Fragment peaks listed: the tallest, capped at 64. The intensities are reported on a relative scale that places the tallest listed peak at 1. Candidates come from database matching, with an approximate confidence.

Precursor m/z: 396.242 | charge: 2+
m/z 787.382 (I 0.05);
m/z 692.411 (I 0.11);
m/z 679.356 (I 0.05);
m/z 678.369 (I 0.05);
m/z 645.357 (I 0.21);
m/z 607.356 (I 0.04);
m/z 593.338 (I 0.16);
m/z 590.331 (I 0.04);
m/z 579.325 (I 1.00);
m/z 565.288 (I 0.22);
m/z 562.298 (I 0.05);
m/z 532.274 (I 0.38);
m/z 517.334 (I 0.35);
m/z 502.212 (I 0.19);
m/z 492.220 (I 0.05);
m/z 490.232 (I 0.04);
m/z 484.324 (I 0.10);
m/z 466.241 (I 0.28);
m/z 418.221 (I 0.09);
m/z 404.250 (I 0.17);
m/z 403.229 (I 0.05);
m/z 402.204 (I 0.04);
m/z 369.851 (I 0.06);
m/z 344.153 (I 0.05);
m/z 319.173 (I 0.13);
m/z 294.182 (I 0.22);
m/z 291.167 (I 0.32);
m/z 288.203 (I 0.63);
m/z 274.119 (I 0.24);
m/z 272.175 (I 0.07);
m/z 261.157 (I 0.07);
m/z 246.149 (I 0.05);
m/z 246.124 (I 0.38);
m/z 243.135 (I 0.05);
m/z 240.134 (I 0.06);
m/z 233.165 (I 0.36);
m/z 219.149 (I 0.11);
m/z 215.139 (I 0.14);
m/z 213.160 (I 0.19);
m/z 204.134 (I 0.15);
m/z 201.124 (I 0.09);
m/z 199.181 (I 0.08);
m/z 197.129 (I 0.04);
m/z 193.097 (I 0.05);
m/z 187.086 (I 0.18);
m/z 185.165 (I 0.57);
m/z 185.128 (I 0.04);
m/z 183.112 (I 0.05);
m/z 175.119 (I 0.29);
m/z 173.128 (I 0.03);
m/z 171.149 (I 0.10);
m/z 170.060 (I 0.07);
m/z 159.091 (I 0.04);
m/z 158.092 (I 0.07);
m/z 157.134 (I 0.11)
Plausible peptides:
1. VILFGSR	secure, 99%
Calculated monoisotopic mass: 790.4701 Da; Bonds covered: 5 of 6; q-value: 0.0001; Protein match: Polymerase nucleotidyl transferase domain-containing protein (aq_507, O66796); Protein's organism: Aquifex aeolicus; Measured neutral mass: 790.469 Da; Residues the ladder does not order: G5-S6
Labelled peaks: y1 +R 175.12, y3 +GS 319.17, y4 +F 466.24, y5 +L 579.33, y6 +I 692.41, b2 +VI 213.16, y1-NH3 158.09, y5-NH3 562.30, a2 185.17

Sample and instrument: organism=Aquifex aeolicus. Sample conditions: strain: VF5; material: cells; medium: SME mineral medium with thiosulfate under H2/CO2; time: late exponential phase; extract: total protein extract (5% SDS), S-Trap digestion. Protein cleavage by trypsin. How were the spectra acquired? On Q Exactive, using HCD.